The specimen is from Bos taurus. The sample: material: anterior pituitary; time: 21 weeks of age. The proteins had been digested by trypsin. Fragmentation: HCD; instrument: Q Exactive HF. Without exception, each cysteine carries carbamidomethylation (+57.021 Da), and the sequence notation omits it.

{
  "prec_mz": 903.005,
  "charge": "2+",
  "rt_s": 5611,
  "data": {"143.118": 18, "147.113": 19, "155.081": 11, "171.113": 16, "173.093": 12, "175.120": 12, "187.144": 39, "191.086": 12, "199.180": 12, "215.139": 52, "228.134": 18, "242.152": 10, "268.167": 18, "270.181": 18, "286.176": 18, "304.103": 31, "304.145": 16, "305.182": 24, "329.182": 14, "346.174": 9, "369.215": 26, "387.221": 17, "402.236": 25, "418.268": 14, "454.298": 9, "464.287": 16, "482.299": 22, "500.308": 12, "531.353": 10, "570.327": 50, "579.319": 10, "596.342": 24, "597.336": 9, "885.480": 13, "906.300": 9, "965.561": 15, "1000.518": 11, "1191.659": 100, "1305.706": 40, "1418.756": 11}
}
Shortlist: {"TLATLNPESSLFIIASK": "99%"}
Molecular formula: C82H137N19O26; Cleavages seen: 10 of 16; Protein match: Glucose-6-phosphate isomerase (GPI, Q3ZBD7); Protein's organism: Bos taurus; Precursor neutral mass: 1803.995 Da; Residues whose order the peaks leave open: T1-L2, P7-E8, S9-F12, A15-S16
Labelled peaks: 1191.659 [y11] | 215.139 [b2] | 1305.706 [y12] | 187.144 [a2] | 369.215 [b4-H2O] | 305.182 [y3] | 596.342 [y11++] | 482.299 [b5-H2O] | 147.113 [y1] | 228.134 [int(LN)] | 268.167 [b3-H2O] | 286.176 [b3] | 387.221 [b4] | 965.561 [y9] | 418.268 [y4] | 329.182 [int(TLN)] | 500.308 [b5] | 173.093 [int(AT)] | 155.081 [int(AT-H2O)] | 531.353 [y5] | 597.336 [b6-NH3]